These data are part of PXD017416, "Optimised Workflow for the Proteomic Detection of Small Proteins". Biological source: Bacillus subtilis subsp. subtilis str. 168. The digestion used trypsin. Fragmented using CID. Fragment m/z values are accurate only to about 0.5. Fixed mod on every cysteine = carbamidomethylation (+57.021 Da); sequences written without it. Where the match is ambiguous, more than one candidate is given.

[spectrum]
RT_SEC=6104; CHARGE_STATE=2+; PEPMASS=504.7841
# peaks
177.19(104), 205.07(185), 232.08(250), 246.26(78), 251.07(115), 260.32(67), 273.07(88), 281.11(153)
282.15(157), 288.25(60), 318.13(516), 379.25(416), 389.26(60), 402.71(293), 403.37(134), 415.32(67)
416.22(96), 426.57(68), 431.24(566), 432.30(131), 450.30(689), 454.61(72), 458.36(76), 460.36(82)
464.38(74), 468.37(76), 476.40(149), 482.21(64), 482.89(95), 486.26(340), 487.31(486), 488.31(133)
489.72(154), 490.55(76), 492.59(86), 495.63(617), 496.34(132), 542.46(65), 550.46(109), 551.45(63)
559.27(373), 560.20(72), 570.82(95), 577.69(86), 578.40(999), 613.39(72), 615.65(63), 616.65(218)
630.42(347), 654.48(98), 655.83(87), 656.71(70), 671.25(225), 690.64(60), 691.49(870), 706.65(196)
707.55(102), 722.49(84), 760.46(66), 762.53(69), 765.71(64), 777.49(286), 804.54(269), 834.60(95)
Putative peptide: GFLLQAFGR
How sure: confident
PTMs: none; Molecular formula: C48H73N13O11; Mass error: -1.6 ppm; Intensity explained: 58%; Bonds covered: 8 of 8; Source protein: Uncharacterized protein YyaK (yyaK, P37513); Location: 166-174; Measured neutral mass: 1007.554 Da
Assigned peaks: 177.19: a2, 205.07: b2, 232.08: y2, 318.13: b3, 379.25: y3, 431.24: b4, 432.30: b4+i, 450.30: y4, 476.40: y8^2, 495.63: precursor-18^2, 542.46: b5-17, 559.27: b5, 560.20: b5+i, 578.40: y5, 613.39: b6-17, 630.42: b6, 691.49: y6, 760.46: b7-17, 777.49: b7, 804.54: y7, 834.60: b8